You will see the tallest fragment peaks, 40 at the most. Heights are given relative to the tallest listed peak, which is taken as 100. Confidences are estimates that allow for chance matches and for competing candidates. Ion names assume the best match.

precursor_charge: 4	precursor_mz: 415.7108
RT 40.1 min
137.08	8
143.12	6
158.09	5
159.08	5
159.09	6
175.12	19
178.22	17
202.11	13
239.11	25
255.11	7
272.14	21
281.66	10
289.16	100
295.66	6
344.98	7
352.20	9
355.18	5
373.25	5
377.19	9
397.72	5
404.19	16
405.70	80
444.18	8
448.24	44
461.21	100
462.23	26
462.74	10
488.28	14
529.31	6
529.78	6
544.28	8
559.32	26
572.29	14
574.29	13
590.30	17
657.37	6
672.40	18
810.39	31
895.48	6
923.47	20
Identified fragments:
ion	m/z
y1-NH3	158.09
y1	175.12
b2	239.11
y2-NH3	272.14
y2	289.16
b5++	295.66
b3	352.20
b6++	377.19
y3	404.19
b7++	405.70
y4-NH3	444.18
y4	461.21
b5-H2O	572.29
y5	574.29
b5	590.30
b7	810.39
a8	895.48
b8	923.47
Call: THLTHYGIYLGDNR, firm
Mods: none | Monoisotopic mass: 1658.8165 Da | Explained intensity: 66% | Backbone bonds with an ion: 11 of 13 | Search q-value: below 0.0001 | Taxon: Homo sapiens | Order not fixed by the main ion series: T1-H2, T4-H5

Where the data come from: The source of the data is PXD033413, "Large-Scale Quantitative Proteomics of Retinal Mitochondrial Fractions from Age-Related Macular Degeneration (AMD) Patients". The origin of the sample is Homo sapiens. Sample conditions: material: retinal pigment epithelium, organelle-enriched fraction; clinical group: early AMD (Minnesota Grading System stage 2). Proteolysis: trypsin. The spectra were recorded on Orbitrap Fusion Lumos.